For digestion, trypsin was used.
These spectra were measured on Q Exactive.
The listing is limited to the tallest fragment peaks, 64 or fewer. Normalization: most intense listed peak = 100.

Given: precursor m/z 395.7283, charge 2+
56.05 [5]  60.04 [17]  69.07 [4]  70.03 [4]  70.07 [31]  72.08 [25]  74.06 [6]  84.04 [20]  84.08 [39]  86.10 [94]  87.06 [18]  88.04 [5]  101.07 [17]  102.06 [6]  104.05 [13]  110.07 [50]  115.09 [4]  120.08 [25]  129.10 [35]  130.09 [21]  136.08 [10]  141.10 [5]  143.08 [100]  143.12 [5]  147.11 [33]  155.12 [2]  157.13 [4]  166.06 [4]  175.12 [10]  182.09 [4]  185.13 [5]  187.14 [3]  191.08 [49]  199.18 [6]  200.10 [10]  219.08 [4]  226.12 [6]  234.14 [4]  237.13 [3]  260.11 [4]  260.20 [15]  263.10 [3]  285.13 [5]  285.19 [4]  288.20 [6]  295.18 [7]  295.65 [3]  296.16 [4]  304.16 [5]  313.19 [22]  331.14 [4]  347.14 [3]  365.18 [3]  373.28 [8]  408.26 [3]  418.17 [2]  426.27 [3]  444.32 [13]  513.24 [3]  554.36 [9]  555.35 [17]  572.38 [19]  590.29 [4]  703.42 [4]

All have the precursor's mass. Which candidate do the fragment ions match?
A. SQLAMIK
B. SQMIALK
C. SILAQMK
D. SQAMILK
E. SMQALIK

SMQALIK, choice E. b and y ions that find a matching peak: 3 for A, 5 for B, 2 for C, 5 for D and 9 for E.

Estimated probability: 99%
Marked peaks:
mz,ion
147.11,y1 +K
260.20,y2 +I
373.28,y3 +L
444.32,y4 +A
572.38,y5 +Q
703.42,y6 +M
219.08,b2 +SM
347.14,b3 +Q
418.17,b4 +A
129.10,y1-H2O
130.09,y1-NH3
555.35,y5-NH3
513.24,b5-H2O
60.04,a1
191.08,a2
313.19,int QAL
331.14,int MQA
426.27,int QALI
84.04,imm. Q-NH3
84.08,imm. K-NH3
86.10,imm. L/I
101.07,imm. Q
104.05,imm. M